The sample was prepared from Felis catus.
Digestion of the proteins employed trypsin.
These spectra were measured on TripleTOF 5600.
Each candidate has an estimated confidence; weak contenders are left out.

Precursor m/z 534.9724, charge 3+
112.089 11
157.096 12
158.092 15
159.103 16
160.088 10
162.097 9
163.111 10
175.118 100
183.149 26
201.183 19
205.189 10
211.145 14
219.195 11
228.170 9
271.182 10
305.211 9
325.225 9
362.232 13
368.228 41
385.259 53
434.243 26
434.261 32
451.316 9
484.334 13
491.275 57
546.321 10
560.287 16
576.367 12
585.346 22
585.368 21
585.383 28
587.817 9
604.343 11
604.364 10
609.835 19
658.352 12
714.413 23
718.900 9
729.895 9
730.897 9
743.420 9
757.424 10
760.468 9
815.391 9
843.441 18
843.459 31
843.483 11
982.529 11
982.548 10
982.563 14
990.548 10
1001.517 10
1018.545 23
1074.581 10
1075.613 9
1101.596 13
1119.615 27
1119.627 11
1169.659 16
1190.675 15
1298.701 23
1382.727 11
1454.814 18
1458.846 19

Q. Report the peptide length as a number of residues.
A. Number of residues: 11.

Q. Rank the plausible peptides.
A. [+304.2054]-EGIREETVPLR (very strong)

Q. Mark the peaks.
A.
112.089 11 ?
157.096 12 ?
158.092 15 y(1)-NH3
159.103 16 ?
160.088 10 ?
162.097 9 ?
163.111 10 ?
175.118 100 y(1)
183.149 26 internal-PL-CO
201.183 19 ?
205.189 10 ?
211.145 14 internal-PL
219.195 11 ?
228.170 9 ?
271.182 10 ?
305.211 9 whole tag
325.225 9 ?
362.232 13 ?
368.228 41 y(3)-NH3
385.259 53 y(3)
434.243 26 ?
434.261 32 b(1)
451.316 9 ?
484.334 13 y(4)
491.275 57 b(2)
546.321 10 ?
560.287 16 ?
576.367 12 a(3)
585.346 22 y(10)^2
585.368 21 y(5)
585.383 28 ?
587.817 9 ?
604.343 11 ?
604.364 10 b(3)
609.835 19 b(8)^2
658.352 12 b(9)^2
714.413 23 y(6)
718.900 9 ?
729.895 9 ?
730.897 9 ?
743.420 9 ?
757.424 10 ?
760.468 9 b(4)
815.391 9 ?
843.441 18 ?
843.459 31 y(7)
843.483 11 ?
982.529 11 y(8)-NH3
982.548 10 ?
982.563 14 ?
990.548 10 a(6)
1001.517 10 b(6)-NH3
1018.545 23 b(6)
1074.581 10 ?
1075.613 9 ?
1101.596 13 b(7)-H2O
1119.615 27 b(7)
1119.627 11 ?
1169.659 16 y(10)
1190.675 15 ?
1298.701 23 b(9)-NH3
1382.727 11 ?
1454.814 18 ?
1458.846 19 ?

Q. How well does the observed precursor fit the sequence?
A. m/z calculated: 534.9754. Resulting error: -5.6 ppm.

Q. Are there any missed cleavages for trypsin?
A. Missed sites: 1, after R4.

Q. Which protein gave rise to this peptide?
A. Proteasome subunit beta (PSMB1, A0ABI7YW52), residues 229 to 239.